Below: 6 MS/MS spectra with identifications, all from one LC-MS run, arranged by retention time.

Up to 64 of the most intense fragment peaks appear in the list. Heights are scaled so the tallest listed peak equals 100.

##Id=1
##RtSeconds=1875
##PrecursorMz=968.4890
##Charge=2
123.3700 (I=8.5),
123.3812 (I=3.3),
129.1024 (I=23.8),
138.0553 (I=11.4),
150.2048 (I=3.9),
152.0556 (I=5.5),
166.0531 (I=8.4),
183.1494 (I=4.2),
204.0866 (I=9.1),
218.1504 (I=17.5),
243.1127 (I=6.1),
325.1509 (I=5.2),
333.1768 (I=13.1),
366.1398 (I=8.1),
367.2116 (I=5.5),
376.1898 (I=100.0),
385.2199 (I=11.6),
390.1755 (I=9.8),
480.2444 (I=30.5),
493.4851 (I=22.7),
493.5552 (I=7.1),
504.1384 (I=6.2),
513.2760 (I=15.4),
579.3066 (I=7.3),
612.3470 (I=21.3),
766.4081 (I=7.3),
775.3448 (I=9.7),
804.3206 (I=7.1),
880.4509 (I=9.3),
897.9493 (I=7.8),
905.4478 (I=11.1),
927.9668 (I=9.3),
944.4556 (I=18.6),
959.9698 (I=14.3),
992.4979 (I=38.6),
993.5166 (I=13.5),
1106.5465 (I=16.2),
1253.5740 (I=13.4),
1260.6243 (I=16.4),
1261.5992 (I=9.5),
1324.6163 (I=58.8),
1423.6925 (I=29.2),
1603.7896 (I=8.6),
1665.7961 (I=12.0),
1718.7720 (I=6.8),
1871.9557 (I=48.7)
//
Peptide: AAKNQVAM(+15.99)NPTNTVFDAK, confident
Modified residues: oxidation on M8; Residues the ladder does not order: A1-K3, P10-T13, A17-K18
Assigned peaks:
- y_12, 1324.6163
- y_9, 992.4979
- y_4, 480.2444
- y_13, 1423.6925
- y_1-18, 129.1024
- b_6, 612.3470
- b_9, 944.4556
- y_2, 218.1504
- y_12-64, 1260.6243
- y_10, 1106.5465
- b_5, 513.2760
- parent-17^2, 959.9698
- y_11, 1253.5740
- y_3, 333.1768
- y_15, 1665.7961
- b_4, 385.2199
- b_15, 1603.7896
- y_5, 579.3066
- b_4-18, 367.2116

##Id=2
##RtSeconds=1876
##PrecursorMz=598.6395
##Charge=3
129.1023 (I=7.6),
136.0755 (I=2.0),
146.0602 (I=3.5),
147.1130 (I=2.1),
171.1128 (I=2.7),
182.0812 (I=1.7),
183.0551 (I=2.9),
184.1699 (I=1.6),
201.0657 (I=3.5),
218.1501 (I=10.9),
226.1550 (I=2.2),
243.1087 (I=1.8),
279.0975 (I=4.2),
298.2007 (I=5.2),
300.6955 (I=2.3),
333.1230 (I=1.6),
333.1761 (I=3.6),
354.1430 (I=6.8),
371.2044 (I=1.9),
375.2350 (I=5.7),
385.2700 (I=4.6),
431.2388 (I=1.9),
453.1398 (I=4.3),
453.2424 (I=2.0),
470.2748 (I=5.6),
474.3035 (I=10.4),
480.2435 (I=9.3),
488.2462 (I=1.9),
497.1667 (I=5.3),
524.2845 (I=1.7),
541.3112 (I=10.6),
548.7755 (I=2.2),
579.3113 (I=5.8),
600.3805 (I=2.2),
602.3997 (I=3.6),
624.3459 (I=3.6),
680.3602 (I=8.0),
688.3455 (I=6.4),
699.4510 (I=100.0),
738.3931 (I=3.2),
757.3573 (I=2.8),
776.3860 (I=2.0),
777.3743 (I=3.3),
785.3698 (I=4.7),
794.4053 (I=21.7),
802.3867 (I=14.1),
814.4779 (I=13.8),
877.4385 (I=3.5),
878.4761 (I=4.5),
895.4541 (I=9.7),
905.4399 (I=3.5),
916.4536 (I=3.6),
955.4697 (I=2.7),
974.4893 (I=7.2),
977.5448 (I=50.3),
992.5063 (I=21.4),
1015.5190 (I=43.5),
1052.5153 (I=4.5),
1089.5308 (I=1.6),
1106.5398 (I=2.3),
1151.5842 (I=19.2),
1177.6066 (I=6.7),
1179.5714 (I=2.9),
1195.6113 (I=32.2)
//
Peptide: KNQVAM(+15.99)NPTNTVFDAK, confident
Modified residues: oxidation on M6; Residues the ladder does not order: K1-N2
Assigned peaks:
- y_7, 794.4053
- y_9, 992.5063
- b_11-64, 1151.5842
- b_7, 802.3867
- y_2, 218.1501
- b_5, 541.3112
- y_8, 895.4541
- y_4, 480.2435
- y_6, 680.3602
- y_1-18, 129.1023
- y_9-18, 974.4893
- b_6, 688.3455
- y_5, 579.3113
- b_4, 470.2748
- b_7-17, 785.3698
- y_3, 333.1761
- b_6-64, 624.3459
- y_8-18, 877.4385
- y_7-17, 777.3743
- b_7-64, 738.3931
- y_10, 1106.5398
- y_1, 147.1130
- y_14^2, 776.3860
- b_4-17, 453.2424
- y_9-17^2, 488.2462
- b_3, 371.2044
- b_5-17, 524.2845
- AM(+15.99)N internal, 333.1230
- y_10-17, 1089.5308

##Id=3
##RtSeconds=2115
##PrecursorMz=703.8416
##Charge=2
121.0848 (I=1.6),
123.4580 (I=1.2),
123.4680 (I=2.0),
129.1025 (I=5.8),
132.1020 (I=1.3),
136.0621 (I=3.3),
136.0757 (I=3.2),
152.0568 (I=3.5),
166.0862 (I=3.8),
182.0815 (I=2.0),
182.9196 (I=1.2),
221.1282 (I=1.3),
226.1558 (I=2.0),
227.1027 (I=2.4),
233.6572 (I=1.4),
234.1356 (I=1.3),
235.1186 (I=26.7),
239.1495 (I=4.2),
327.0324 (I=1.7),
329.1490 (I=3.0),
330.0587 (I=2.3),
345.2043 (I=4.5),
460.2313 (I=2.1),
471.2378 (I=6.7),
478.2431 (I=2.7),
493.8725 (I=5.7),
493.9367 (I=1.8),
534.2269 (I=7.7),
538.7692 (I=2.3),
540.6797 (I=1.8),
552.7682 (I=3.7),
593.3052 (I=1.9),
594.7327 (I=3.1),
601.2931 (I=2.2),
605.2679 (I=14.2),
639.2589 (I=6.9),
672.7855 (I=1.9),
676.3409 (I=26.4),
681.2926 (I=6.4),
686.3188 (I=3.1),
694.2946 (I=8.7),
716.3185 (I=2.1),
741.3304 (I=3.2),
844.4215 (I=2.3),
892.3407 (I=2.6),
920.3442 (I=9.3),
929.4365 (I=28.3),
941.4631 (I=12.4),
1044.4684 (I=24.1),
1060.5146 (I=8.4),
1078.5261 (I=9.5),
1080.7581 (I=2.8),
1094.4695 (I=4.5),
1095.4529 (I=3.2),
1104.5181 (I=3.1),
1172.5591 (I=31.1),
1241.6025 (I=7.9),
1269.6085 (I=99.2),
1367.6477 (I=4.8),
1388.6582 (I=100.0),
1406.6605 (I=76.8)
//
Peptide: HPKDIRESDYF, confident
Modified residues: none; Residues the ladder does not order: I5-D9
Assigned peaks:
- y_10, 1269.6085
- parent, 1406.6605
- y_9, 1172.5591
- y_7, 929.4365
- b_2, 235.1186
- y_8, 1044.4684
- b_9, 1078.5261
- b_9-18, 1060.5146
- b_3-18, 345.2043
- y_1, 166.0862
- immonium Y, 136.0757
- y_2, 329.1490
- b_4, 478.2431
- b_4-18, 460.2313
- PK internal, 226.1558

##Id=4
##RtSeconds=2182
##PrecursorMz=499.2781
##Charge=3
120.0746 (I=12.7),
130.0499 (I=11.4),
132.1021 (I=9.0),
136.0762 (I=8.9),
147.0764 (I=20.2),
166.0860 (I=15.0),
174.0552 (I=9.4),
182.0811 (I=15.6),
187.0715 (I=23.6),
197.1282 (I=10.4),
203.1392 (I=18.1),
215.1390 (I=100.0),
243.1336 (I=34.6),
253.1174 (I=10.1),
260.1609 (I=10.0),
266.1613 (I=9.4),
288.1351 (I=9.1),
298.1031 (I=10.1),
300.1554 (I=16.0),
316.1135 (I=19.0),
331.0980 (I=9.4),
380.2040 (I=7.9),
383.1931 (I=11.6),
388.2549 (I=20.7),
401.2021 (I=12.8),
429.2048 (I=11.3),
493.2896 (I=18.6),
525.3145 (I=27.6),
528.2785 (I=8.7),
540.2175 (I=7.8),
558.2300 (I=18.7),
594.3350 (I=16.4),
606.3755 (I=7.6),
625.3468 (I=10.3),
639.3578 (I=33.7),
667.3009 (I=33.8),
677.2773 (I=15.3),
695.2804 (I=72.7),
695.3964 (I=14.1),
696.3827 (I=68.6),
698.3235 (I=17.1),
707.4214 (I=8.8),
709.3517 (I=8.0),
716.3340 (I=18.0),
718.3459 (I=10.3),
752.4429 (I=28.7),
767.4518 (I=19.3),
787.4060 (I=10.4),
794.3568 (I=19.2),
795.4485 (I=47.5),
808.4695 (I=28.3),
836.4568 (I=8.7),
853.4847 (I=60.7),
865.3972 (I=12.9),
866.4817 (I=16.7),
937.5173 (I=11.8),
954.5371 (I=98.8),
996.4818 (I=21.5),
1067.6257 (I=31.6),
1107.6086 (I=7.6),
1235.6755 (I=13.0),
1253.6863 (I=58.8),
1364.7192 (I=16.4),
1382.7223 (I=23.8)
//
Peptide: LEGEITTLNHKLQ, confident
Modified residues: none; Residues the ladder does not order: none
Assigned peaks:
- a_2, 215.1390
- y_8, 954.5371
- y_7, 853.4847
- y_11, 1253.6863
- b_2, 243.1336
- y_5, 639.3578
- y_9, 1067.6257
- y_6, 752.4429
- y_4, 525.3145
- y_12, 1382.7223
- EG internal, 187.0715
- y_3, 388.2549
- y_1, 147.0764
- EGE internal, 316.1135
- LNHK internal, 493.2896
- y_12-18, 1364.7192
- b_3, 300.1554
- y_11-18, 1235.6755
- GEIT internal, 401.2021
- y_8-17, 937.5173
- y_1-17, 130.0499
- EGE-18 internal, 298.1031
- y_2, 260.1609
- HK internal, 266.1613
- y_7-17, 836.4568
- NHK internal, 380.2040

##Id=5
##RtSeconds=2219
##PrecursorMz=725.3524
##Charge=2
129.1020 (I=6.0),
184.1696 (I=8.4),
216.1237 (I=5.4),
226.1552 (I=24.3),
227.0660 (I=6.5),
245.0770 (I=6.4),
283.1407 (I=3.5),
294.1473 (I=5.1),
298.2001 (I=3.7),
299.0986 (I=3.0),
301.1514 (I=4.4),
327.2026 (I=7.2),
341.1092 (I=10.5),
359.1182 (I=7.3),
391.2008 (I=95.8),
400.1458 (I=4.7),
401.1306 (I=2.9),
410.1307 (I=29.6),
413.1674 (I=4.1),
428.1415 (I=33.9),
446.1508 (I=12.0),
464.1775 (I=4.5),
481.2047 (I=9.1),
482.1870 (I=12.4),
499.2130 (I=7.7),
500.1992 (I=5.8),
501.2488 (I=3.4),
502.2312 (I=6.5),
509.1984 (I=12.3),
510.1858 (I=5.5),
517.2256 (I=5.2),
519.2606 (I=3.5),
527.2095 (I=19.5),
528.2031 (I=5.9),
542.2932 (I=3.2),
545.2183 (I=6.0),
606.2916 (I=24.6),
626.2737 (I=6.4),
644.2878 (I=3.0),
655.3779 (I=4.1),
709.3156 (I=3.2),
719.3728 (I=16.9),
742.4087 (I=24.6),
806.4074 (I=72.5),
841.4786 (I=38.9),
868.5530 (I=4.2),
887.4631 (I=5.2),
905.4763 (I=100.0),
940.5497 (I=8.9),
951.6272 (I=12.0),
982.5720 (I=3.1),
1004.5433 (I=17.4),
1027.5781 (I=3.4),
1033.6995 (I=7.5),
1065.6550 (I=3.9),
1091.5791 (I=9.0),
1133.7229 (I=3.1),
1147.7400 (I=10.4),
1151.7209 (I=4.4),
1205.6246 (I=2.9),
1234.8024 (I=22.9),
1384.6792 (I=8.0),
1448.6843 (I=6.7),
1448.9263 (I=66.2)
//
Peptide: EDNSVVSLSQPKM(+15.99), confident
Modified residues: oxidation on M13; Residues the ladder does not order: E1-D2, K12-M13
Assigned peaks:
- y_8, 905.4763
- y_3, 391.2008
- y_7, 806.4074
- y_8-64, 841.4786
- b_4-18, 428.1415
- y_7-64, 742.4087
- y_5, 606.2916
- PK internal, 226.1552
- b_5-18, 527.2095
- y_9, 1004.5433
- y_6, 719.3728
- b_4, 446.1508
- b_3-18, 341.1092
- y_10, 1091.5791
- y_9-64, 940.5497
- b_3, 359.1182
- y_3-64, 327.2026
- b_2-18, 227.0660
- y_4-17, 502.2312
- b_2, 245.0770
- b_6-18, 626.2737
- b_5, 545.2183
- a_5, 517.2256
- y_8-18, 887.4631
- y_2, 294.1473
- NSV internal, 301.1514
- y_6-64, 655.3779
- NSV-18 internal, 283.1407
- y_4, 519.2606
- y_4-18, 501.2488
- y_10-64, 1027.5781
- y_5-64, 542.2932
- b_6, 644.2878
- y_11, 1205.6246

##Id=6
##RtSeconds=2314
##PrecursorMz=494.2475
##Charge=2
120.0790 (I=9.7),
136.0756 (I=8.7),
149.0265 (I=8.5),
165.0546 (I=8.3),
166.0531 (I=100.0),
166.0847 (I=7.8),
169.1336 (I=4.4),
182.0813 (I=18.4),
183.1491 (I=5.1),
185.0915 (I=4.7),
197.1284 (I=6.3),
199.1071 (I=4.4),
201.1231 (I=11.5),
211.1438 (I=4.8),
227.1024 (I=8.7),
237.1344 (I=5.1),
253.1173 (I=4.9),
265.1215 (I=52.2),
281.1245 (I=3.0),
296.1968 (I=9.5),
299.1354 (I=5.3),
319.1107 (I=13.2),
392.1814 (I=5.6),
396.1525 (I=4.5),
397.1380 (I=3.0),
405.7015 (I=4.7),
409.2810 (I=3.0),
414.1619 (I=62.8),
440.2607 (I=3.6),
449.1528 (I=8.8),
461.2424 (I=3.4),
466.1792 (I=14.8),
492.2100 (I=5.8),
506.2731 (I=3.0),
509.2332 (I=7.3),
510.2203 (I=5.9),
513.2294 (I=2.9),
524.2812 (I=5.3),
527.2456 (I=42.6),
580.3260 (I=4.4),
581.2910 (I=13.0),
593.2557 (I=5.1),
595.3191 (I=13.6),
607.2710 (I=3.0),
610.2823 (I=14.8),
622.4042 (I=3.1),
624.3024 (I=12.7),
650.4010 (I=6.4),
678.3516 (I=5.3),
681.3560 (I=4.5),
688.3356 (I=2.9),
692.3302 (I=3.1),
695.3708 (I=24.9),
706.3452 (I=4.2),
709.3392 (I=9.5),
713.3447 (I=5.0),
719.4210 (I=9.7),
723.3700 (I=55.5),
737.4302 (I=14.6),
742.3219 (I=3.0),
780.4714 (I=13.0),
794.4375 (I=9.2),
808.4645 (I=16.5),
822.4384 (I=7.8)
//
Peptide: LPSNDPVVM(+15.99), confident
Modified residues: oxidation on M9; Residues the ladder does not order: L1-P2, S3-D5
Assigned peaks:
- y_1, 166.0531
- PSND internal, 414.1619
- b_7, 723.3700
- y_2, 265.1215
- b_5, 527.2456
- a_7, 695.3708
- PSNDPV internal, 610.2823
- b_6, 624.3024
- y_2-64, 201.1231
- PVV internal, 296.1968
- a_8, 794.4375
- b_8, 822.4384
- b_5-18, 509.2332
- PV internal, 197.1284
- b_5-17, 510.2203
- PSN internal, 299.1354
- a_2, 183.1491
- y_7-64, 713.3447
- b_2, 211.1438
- PS internal, 185.0915
- PV-28 internal, 169.1336
- b_7-17, 706.3452
- y_4, 461.2424
- PSN-18 internal, 281.1245
- b_6-17, 607.2710

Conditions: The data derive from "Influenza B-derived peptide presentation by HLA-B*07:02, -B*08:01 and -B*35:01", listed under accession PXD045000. Source species: Homo sapiens. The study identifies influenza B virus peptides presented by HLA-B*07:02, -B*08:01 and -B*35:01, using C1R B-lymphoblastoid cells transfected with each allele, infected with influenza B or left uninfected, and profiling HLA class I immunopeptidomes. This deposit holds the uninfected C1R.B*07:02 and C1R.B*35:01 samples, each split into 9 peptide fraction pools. Conditions of this sample: strain: C1R.B*35:01; material: B-lymphoblastoid cells; genotype: transfected with HLA-B*35:01; treatment: uninfected; extract: HLA class I peptides immunopurified with W6/32 antibody; fraction: pool 6. No protease was used to prepare these peptides. Acquired on Q Exactive.